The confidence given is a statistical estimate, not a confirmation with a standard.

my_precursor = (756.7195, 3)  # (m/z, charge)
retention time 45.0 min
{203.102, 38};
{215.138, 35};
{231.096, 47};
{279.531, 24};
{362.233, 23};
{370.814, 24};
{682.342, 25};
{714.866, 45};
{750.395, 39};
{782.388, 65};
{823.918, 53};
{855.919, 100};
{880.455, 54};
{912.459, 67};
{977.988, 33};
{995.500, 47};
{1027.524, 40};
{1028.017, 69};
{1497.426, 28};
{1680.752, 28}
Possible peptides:
  LTTELFAERPQFVNSVNM(+15.99)R - 90%
Chemical formula: C99H158N28O31S
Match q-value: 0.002
Protein match: Probable U2 small nuclear ribonucleoprotein A' (mog-2, Q9BLB6)
Protein's organism: Caenorhabditis elegans
Observed mass: 2267.137 Da
Fragment assignments:
| m/z | ion |
|---|---|
| 682.342 | y11++ |
| 782.388 | y13++ |
| 855.919 | y14++ |
| 912.459 | y15++ |
| 215.138 | b2 |
| 823.918 | b14++ |
| 880.455 | y15-CH4SO++ |
| 203.102 | int. TT |
| 231.096 | int. TE |

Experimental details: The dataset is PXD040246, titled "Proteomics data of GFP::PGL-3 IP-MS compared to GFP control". Source species: Caenorhabditis elegans. enzyme=trypsin. Note that the data were acquired on Orbitrap Exploris 480 with HCD fragmentation.